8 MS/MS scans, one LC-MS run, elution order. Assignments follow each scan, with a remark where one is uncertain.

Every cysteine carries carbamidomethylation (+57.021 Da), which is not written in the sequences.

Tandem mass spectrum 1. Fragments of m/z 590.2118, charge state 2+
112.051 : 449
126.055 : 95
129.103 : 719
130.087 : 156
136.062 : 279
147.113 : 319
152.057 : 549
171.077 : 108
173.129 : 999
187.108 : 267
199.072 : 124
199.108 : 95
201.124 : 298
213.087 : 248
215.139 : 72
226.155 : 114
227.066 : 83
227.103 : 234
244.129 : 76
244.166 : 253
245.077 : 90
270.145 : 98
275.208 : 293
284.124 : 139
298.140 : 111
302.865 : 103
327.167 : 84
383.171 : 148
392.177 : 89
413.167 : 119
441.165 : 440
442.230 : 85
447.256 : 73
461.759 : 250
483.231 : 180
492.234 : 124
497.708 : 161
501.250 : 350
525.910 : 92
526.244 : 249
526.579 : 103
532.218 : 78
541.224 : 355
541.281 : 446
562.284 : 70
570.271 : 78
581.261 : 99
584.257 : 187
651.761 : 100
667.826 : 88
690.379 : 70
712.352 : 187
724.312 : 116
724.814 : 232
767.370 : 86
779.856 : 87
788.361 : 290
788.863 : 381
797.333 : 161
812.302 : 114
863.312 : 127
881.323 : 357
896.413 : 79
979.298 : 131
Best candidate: SLS[Phospho]GSS[Phospho]PCPK
Estimated confidence: 90%
Not ruled out: SLS[Phospho]GS[Phospho]SPCPK (prob. 5%)
The peaks do not settle the modification site.
Mass error: +0.9 ppm | Backbone bonds with an ion: 5 of 9 | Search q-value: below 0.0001 | Organism: Homo sapiens | Order not fixed by the main ion series: S1-L2, G4-S6, P7-C8
Ion assignments for the first candidate:
mz,ion
147.113,y1
244.166,y2
501.250,y4
812.302,y7
979.298,y8
201.124,b2
129.103,y1-H2O
130.087,y1-NH3
226.155,y2-H2O
570.271,y5-H3PO4
881.323,y8-H3PO4
441.165,y8-H3PO4²⁺
497.708,y9-H3PO4²⁺
270.145,b3-H3PO4
327.167,b4-H3PO4
173.129,a2
541.224,parent-H3PO4²⁺

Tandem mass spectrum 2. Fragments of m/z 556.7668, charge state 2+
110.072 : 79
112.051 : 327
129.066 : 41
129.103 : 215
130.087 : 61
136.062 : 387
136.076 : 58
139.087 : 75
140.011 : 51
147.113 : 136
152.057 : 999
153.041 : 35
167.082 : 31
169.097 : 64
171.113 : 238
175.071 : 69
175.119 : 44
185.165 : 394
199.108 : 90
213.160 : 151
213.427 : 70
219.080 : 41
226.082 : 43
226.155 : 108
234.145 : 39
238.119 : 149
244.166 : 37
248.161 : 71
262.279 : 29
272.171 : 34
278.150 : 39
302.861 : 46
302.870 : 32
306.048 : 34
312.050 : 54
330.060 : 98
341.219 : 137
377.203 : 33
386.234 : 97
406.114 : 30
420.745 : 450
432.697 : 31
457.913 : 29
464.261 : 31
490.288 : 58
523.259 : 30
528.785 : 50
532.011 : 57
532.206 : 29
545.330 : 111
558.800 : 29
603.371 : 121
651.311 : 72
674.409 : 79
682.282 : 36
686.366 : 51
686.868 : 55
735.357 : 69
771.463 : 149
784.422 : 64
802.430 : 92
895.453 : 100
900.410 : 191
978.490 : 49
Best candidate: SSS[Phospho]PALIETK
Estimated confidence: 99%
Mass error: +2.5 ppm | Backbone bonds with an ion: 8 of 9 | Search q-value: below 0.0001 | Organism: Homo sapiens | Order not fixed by the main ion series: none
Ion assignments:
mz,ion
147.113,y1
248.161,y2
377.203,y3
490.288,y4
603.371,y5
674.409,y6
771.463,y7
386.234,y7²⁺
175.071,b2
129.103,y1-H2O
130.087,y1-NH3
420.745,y8-H3PO4²⁺
464.261,y9-H3PO4²⁺

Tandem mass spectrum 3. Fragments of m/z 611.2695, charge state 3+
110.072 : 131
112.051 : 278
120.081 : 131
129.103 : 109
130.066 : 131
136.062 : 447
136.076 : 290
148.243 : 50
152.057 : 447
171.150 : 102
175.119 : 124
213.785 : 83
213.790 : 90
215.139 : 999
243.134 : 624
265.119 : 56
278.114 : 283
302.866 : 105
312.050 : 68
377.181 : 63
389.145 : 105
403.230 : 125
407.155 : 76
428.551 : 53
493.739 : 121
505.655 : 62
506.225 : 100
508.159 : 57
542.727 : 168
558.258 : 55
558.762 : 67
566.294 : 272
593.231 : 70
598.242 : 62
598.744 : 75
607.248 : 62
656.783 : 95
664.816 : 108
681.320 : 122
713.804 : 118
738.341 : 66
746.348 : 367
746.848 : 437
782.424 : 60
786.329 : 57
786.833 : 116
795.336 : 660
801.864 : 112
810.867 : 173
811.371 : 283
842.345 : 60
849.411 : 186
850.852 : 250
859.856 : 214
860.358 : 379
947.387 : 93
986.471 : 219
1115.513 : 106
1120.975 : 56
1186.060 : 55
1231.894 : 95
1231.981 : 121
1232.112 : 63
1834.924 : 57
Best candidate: IEYNVEHS[Phospho]VDYVER
Estimated confidence: 99%
Mass error: +2.2 ppm | Backbone bonds with an ion: 11 of 13 | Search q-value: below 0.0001 | Organism: Homo sapiens | Order not fixed by the main ion series: S8-V9, V12-E13
Ion assignments:
mz,ion
175.119,y1
403.230,y3
566.294,y4
681.320,y5
947.387,y7
542.727,y8²⁺
607.248,y9²⁺
656.783,y10²⁺
713.804,y11²⁺
795.336,y12²⁺
859.856,y13²⁺
243.134,b2
849.411,y7-H3PO4
986.471,y8-H3PO4
493.739,y8-H3PO4²⁺
1115.513,y9-H3PO4
558.258,y9-H3PO4²⁺
598.242,y9-H2O²⁺
664.816,y11-H3PO4²⁺
746.348,y12-H3PO4²⁺
786.329,y12-H2O²⁺
810.867,y13-H3PO4²⁺
850.852,y13-H2O²⁺
215.139,a2
278.114,internal YN
377.181,internal YNV
389.145,internal EYN-H2O
407.155,internal EYN
506.225,internal EYNV
110.072,H immonium
136.076,Y immonium
558.762,y9-H3PO4²⁺ iso1
598.744,y9-H2O²⁺ iso1
746.848,y12-H3PO4²⁺ iso1
811.371,y13-H3PO4²⁺ iso1
860.358,y13²⁺ iso1

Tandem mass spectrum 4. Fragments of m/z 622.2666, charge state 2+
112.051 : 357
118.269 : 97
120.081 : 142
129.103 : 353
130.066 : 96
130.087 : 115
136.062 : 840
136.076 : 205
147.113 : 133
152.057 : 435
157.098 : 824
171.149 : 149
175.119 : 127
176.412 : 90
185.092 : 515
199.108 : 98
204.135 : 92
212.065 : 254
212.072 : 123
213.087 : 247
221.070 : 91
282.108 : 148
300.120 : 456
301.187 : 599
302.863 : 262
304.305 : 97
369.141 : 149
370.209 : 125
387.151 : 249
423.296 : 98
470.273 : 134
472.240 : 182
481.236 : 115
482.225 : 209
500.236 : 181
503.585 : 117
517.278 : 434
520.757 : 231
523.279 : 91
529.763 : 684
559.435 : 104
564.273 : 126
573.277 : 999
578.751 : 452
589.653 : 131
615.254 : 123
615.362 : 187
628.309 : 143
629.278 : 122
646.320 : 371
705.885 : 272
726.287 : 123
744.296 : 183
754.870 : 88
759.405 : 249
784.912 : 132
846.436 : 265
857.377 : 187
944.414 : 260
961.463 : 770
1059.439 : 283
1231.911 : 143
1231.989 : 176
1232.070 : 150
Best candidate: SPDSLEFS[Phospho]PGK
Estimated confidence: 99%
Mass error: +1.4 ppm | Backbone bonds with an ion: 9 of 10 | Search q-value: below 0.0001 | Organism: Homo sapiens | Order not fixed by the main ion series: F7-S8
Ion assignments:
mz,ion
147.113,y1
204.135,y2
301.187,y3
615.254,y5
744.296,y6
857.377,y7
944.414,y8
1059.439,y9
578.751,y10²⁺
185.092,b2
300.120,b3
387.151,b4
500.236,b5
629.278,b6
129.103,y1-H2O
130.087,y1-NH3
370.209,y4-H3PO4
517.278,y5-H3PO4
646.320,y6-H3PO4
726.287,y6-H2O
759.405,y7-H3PO4
846.436,y8-H3PO4
961.463,y9-H3PO4
481.236,y9-H3PO4²⁺
529.763,y10-H3PO4²⁺
282.108,b3-H2O
369.141,b4-H2O
482.225,b5-H2O
157.098,a2
472.240,a5
573.277,parent-H3PO4²⁺
213.087,internal PD
120.081,F immonium

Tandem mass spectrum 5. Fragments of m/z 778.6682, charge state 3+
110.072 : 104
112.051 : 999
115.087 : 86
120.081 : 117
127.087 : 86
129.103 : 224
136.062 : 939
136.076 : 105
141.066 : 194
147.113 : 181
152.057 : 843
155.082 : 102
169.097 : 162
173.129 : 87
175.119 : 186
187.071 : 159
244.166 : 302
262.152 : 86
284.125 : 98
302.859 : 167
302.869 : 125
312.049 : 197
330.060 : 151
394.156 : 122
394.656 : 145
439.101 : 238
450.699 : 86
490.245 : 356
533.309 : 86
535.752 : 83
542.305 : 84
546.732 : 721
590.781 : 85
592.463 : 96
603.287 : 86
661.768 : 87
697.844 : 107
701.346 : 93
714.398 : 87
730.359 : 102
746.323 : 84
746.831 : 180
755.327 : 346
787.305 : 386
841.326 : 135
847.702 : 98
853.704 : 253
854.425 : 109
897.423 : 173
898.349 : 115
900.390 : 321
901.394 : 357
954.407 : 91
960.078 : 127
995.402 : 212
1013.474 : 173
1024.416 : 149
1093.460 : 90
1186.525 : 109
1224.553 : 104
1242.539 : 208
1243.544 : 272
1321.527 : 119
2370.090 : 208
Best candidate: HMSSSQELLGDGPPGPSS[Phospho]PMSR
Estimated confidence: 85%
Not ruled out: HMSSSQELLGDGPPGPS[Phospho]SPMSR (prob. 15%)
The peaks do not settle the modification site.
Mass error: +0.4 ppm | Backbone bonds with an ion: 11 of 21 | Organism: Homo sapiens | Order not fixed by the main ion series: H1-E7, D11-G12, P16-S18, P19-M20
Ion assignments for the first candidate:
mz,ion
175.119,y1
262.152,y2
490.245,y4
841.326,y7
898.349,y8
995.402,y9
546.732,y10²⁺
1321.527,y13
787.305,b7
394.156,b7²⁺
900.390,b8
450.699,b8²⁺
1013.474,b9
535.752,b10²⁺
1242.539,b12
897.423,y9-H3PO4
110.072,H immonium
901.394,b8 iso1
1243.544,b12 iso1

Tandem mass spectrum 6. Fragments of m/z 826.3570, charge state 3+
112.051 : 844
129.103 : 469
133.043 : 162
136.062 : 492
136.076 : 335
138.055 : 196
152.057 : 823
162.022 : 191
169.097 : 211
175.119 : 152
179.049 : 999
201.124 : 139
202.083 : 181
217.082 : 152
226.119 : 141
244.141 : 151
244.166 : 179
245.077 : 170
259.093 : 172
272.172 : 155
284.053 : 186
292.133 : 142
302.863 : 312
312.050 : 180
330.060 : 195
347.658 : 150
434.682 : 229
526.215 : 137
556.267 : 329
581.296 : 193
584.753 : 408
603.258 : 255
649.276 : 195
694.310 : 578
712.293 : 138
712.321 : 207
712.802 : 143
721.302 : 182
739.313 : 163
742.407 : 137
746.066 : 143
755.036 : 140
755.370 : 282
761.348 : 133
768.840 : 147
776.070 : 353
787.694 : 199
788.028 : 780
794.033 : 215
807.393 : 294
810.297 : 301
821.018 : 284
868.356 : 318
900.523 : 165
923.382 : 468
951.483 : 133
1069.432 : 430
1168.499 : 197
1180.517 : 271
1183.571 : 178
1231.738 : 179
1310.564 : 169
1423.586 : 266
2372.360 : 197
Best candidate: RSS[Phospho]AGSLESNVEGSIISS[Phospho]PHM[Oxidation]R
Estimated confidence: 45%
Not ruled out: RSSAGS[Phospho]LESNVEGSIISS[Phospho]PHM[Oxidation]R (prob. 30%); RS[Phospho]SAGSLESNVEGSIISS[Phospho]PHM[Oxidation]R (prob. 10%)
The peaks do not settle the modification site.
Organism: Homo sapiens
Ion assignments for the first candidate:
mz,ion
175.119,y1
556.267,y4
810.297,y6
923.382,y7
1180.517,y10
244.141,b2
739.313,b7
868.356,b8
434.682,b8²⁺
1069.432,b10
1168.499,b11
584.753,b11²⁺
649.276,b12²⁺
721.302,b14²⁺
712.321,y6-H3PO4
526.215,b10-H2O²⁺
1423.586,b14-H2O
712.293,b14-H2O²⁺
768.840,b15-H2O²⁺

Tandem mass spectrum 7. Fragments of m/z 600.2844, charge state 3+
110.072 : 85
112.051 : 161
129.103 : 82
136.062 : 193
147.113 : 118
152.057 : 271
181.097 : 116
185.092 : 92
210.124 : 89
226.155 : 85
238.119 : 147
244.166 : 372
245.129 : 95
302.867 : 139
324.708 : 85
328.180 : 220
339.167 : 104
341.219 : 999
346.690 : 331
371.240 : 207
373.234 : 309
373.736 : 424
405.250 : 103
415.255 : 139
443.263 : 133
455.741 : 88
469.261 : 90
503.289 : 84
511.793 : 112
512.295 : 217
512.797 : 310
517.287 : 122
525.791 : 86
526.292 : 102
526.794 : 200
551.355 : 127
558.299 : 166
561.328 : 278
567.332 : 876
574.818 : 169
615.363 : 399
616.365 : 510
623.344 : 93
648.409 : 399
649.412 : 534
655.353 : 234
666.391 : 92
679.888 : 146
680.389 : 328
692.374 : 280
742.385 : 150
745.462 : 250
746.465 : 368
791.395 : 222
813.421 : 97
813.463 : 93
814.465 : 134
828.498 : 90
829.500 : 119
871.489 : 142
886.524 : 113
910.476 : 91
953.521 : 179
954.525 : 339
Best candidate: DS[Phospho]PPLLDAPASPPQASR
Estimated confidence: 90%
Mass error: +0.8 ppm | Backbone bonds with an ion: 5 of 16 | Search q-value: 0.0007 | Organism: Homo sapiens | Order not fixed by the main ion series: D1-A8, P13-R17
Ion assignments:
mz,ion
558.299,y5
655.353,y6
328.180,y6²⁺
742.385,y7
813.421,y8
910.476,y9
455.741,y9²⁺
791.395,b8-H3PO4

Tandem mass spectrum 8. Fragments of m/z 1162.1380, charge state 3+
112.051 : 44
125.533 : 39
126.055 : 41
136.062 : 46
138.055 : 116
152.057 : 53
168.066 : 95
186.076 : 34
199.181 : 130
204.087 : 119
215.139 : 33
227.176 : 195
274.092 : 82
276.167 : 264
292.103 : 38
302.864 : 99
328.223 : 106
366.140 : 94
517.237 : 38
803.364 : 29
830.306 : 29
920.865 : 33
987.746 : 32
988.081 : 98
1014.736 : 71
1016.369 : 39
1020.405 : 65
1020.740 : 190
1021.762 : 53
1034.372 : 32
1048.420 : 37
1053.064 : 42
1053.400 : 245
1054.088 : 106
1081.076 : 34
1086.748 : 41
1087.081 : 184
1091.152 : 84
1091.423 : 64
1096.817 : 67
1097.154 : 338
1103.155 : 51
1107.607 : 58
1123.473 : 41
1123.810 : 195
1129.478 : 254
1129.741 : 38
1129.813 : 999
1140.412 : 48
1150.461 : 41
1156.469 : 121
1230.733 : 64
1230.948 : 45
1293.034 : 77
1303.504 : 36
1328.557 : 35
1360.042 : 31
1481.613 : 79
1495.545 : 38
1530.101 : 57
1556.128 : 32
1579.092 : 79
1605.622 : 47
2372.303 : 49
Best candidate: LLTPDEIKQS[Phospho]PDEFCHSDFEDASQGS[Phospho]DTR
Estimated confidence: 70%
Not ruled out: LLTPDEIKQS[Phospho]PDEFCHSDFEDAS[Phospho]QGSDTR (prob. 20%)
The peaks do not settle the modification site.
Organism: Homo sapiens
Ion assignments for the first candidate:
mz,ion
276.167,y2
830.306,y7
1016.369,y9
1034.372,y17²⁺
1140.412,y19²⁺
1579.092,y26²⁺
1053.064,y26³⁺
1086.748,y27³⁺
227.176,b2
328.223,b3
517.237,y5-H3PO4
803.364,y8-H3PO4
920.865,y16-H3PO4²⁺
1091.423,y19-H3PO4²⁺
1530.101,y26-H3PO4²⁺
1107.607,b10-H3PO4
1556.128,b27-H3PO4²⁺
199.181,a2
1129.478,parent-H3PO4³⁺
1156.469,parent-NH3³⁺

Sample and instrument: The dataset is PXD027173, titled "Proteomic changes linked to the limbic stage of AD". The analysed material came from Homo sapiens. Postmortem brain regions affected in the limbic stage of Alzheimer's disease (Braak III-IV) were compared with control brains by global proteomics, acetylation stoichiometry and phosphoproteomics. The regions are total hippocampus, CA1, entorhinal cortex and perirhinal cortex. Only 7 runs are deposited here, all from Alzheimer's disease tissue, mostly phosphoproteome runs. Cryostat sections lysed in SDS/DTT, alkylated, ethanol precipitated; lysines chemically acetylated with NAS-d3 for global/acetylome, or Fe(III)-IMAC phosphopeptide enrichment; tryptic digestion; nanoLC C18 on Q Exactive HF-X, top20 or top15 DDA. Sample details: material: brain tissue, entorhinal cortex; clinical group: Alzheimer's disease (Braak stage III-IV); extract: Fe(III)-IMAC phosphopeptide enrichment. Digestion protease: trypsin. The method of fragmentation was HCD.